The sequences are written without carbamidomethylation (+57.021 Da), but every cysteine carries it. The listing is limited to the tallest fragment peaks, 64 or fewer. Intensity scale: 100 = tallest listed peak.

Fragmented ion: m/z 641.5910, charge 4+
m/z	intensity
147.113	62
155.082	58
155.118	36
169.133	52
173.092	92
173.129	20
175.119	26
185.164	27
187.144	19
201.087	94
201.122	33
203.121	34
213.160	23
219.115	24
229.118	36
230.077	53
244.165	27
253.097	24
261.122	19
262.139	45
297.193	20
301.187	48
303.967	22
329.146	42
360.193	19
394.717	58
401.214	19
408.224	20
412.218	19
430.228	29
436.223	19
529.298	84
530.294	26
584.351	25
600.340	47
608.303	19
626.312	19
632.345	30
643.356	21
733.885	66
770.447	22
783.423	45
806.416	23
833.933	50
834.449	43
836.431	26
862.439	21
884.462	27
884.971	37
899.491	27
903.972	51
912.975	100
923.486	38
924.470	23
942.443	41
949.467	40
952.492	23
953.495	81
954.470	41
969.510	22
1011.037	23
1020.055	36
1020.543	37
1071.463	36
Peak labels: {"147.113": "y1 +K", "244.165": "y2 +P", "584.351": "y5 +SPR", "770.447": "y7 +SV", "899.491": "y8 +E", "733.885": "y13++", "783.423": "y14++ +V", "833.933": "y15++ +T", "884.462": "y16++ +T", "912.975": "y17++ +G", "969.510": "y18++ +L", "1020.055": "y19++ +T", "201.087": "b2 +AE", "329.146": "b4 +AG", "626.312": "b7 +PVT", "806.416": "b24+++", "903.972": "y17-H2O++", "1011.037": "y19-H2O++", "608.303": "b7-H2O", "173.092": "a2", "884.971": "y16++ isotope"}
Possible identities:
1) AEAGPVTLGTTVDTTHLESVSPRPK - 99%
Calculated monoisotopic mass: 2562.3289 Da
Precursor mass error: +2.3 ppm
Explained intensity: 38%
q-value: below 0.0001
Source protein: Actin filament-associated protein 1-like 2 (AFAP1L2, Q17R10)
Protein positions: 746-770
Stretches of unproven order: A1-E2, A3-G4, P5-V6, D13-L17, S19-V20, S21-R23

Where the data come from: Taxon: Bos taurus. Recorded for this sample: material: testes parenchyma. Proteolysis: trypsin. Measured on Q Exactive (HCD).